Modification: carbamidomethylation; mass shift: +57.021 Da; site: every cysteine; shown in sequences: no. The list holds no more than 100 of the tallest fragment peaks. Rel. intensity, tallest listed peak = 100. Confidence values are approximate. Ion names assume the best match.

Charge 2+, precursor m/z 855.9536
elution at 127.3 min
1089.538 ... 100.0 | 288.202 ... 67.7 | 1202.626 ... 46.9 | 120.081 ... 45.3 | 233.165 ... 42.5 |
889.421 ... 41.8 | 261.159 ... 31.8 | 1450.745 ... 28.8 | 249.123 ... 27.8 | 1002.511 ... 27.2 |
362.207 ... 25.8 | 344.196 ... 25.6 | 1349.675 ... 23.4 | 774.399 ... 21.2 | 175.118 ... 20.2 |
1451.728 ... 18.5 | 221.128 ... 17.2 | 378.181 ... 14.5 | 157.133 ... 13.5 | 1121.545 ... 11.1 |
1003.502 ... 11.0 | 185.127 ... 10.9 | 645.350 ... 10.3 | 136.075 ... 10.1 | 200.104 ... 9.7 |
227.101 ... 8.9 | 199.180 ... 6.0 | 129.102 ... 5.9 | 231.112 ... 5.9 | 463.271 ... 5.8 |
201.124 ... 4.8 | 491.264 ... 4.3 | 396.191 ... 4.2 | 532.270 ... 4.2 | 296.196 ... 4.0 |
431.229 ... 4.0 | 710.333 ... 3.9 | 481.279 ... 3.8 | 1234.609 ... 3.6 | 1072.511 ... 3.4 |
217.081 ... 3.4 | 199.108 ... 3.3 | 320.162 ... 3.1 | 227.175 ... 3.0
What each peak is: 120.081 imm F; 175.118 y1; 201.124 LS internal; 221.128 FT-28 internal; 231.112 FT-18 internal; 233.165 a2; 249.123 FT internal; 261.159 b2; 288.202 y2; 344.196 b3-18; 362.207 b3; 378.181 FTF-18 internal; 396.191 FTF internal; 491.264 b4-18; 532.270 y4; 645.350 y5; 774.399 y6; 889.421 y7; 1002.511 y8; 1072.511 y9-17; 1089.538 y9; 1202.626 y10; 1349.675 y11; 1450.745 y12
Potential peptides: {"IFTFLSLDEIEDIR": 0.99}
Mods: none | Formula: C79H123N17O25 | Theoretical neutral mass: 1709.8876 Da | Precursor error: +2.9 ppm | Share of listed intensity explained: 82% | Bonds covered: 11 of 13 | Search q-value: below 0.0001 | Protein: Tyrosine--tRNA ligase (tyrS, Q8DS44) | Measured neutral mass: 1709.893 Da | Order not fixed by the main ion series: I1-F2, E11-D12

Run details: Origin (species): Streptococcus mutans serotype C. Recorded for this sample: material: cytoplasmic membrane; medium: Terleckyj defined medium; genotype: srtA deletion. enzyme=trypsin. Tandem mass spectra were obtained on Q Exactive HF.